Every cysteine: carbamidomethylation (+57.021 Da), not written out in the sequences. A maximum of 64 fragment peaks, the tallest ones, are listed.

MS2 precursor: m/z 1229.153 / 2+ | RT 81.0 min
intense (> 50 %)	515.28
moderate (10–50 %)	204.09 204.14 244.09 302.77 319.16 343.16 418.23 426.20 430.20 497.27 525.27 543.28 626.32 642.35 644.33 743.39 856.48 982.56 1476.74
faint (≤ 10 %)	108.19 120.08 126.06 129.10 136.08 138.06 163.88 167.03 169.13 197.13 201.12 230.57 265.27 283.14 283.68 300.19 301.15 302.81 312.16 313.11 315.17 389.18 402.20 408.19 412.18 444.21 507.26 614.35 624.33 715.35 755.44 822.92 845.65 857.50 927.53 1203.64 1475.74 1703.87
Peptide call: DGAVSLVINLGSGAFEAIVEPVN[Deamidated]GK
Match probability: 99%
Formula: C109H177N27O37; Monoisotopic mass: 2456.2799 Da; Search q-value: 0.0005; Precursor neutral mass: 2456.291 Da; Residues the ladder does not order: D1-A3, N9-L10, G11-A14, F15-E16, I18-V19, G24-K25
Marked peaks:
120.08 imm(F)
129.10 y1-H2O
169.13 int PV-CO
197.13 int PV
201.12 int SL
204.14 y2
244.09 b3
300.19 int VSL
301.15 y3-H2O
312.16 int PVN[Deamidated]
315.17 a4
319.16 y3
343.16 b4
402.20 a5
412.18 b5-H2O
418.23 y4
430.20 b5
515.28 y5
525.27 b6-H2O
543.28 b6
614.35 a7
624.33 b7-H2O
626.32 y6-H2O
642.35 b7
644.33 y6
755.44 b8
856.48 y8
927.53 y9
982.56 b10
1203.64 y11
1475.74 y15
1476.74 y15 M+1

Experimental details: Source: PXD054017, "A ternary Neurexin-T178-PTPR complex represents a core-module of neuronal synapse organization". Organisms in this study: Mus musculus and Rattus norvegicus. The protein sample was treated with trypsin for digestion. Fragmentation | HCD.